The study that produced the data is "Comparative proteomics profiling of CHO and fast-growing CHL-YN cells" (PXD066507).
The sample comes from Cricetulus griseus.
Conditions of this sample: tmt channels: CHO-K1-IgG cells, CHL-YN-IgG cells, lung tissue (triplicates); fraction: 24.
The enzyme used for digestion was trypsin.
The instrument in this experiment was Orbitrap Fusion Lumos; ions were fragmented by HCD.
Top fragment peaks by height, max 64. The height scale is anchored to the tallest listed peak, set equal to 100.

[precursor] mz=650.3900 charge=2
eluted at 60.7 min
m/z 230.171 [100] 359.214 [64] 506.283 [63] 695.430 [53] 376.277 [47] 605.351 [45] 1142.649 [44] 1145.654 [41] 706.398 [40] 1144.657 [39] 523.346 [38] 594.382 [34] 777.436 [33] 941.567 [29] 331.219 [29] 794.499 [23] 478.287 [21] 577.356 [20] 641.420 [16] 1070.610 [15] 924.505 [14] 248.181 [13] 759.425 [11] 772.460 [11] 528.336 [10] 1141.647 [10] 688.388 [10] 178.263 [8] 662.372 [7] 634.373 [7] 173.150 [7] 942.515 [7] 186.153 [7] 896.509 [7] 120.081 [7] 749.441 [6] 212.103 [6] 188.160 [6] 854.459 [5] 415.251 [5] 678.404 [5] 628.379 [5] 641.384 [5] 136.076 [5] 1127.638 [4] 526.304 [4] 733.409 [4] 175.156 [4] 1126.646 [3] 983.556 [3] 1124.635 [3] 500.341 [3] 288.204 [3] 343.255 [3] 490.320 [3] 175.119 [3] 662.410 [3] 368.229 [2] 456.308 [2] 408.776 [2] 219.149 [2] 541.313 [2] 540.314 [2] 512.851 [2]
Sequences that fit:
- (tmt)-EFVTAFK(tmt): 99%
Calculated mass: 1298.7640 Da; Share of listed intensity explained: 68%; Order not fixed by the main ion series: none
Fragment assignments:
| m/z | ion |
|---|---|
| 376.277 | y1 |
| 523.346 | y2 |
| 594.382 | y3 |
| 695.430 | y4 |
| 794.499 | y5 |
| 941.567 | y6 |
| 359.214 | b1 |
| 506.283 | b2 |
| 605.351 | b3 |
| 706.398 | b4 |
| 777.436 | b5 |
| 924.505 | b6 |
| 678.404 | y4-17 |
| 688.388 | b4-18 |
| 759.425 | b5-18 |
| 331.219 | a1 |
| 478.287 | a2 |
| 577.356 | a3 |
| 749.441 | a5 |
| 896.509 | a6 |
| 641.384 | prec-18^2 |
| 120.081 | immonium F |
| 230.171 | cleaved tag |